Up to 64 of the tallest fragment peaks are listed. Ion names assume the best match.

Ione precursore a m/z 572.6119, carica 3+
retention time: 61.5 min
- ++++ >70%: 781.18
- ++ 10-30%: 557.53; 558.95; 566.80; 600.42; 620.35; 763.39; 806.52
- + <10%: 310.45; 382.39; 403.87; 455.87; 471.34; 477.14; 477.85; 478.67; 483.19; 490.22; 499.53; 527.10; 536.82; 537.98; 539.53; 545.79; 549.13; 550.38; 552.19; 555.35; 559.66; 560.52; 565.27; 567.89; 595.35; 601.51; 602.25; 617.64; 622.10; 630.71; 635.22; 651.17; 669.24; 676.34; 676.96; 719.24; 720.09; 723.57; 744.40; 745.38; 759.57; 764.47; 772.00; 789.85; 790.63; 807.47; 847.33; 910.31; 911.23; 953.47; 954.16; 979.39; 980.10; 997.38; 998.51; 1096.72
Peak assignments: b13 2+ at 781.18; b3 at 600.42; precursor-H2O 3+ at 566.80; y7 at 620.35; b4 at 763.39; y9 at 806.52; y11 2+ at 558.95; b4 iso1 at 764.47; y8 at 719.24; y10 2+ at 477.14; b3 iso1 at 601.51; y9 2+ at 403.87; y10 at 953.47; b2 at 471.34; y9 iso1 at 807.47; y8 iso1 at 720.09
Top hit: [+229.1629]-LQEYFSVAAGAGDH with a sodium ion in place of a proton (+21.982 Da) (unlocalised)
P(correct): 90%
Runners-up: none
Protein: Inosine triphosphate pyrophosphatase (Itpa, Q9D892) | Position in protein: 185-198 | Species: Mus musculus

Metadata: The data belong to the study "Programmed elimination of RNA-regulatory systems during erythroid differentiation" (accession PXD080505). Species in the dataset: Homo sapiens and Mus musculus. Enzymatic digestion was performed using trypsin. Tandem mass spectra were obtained by CID. Expect fragment mass errors of up to 0.5 m/z.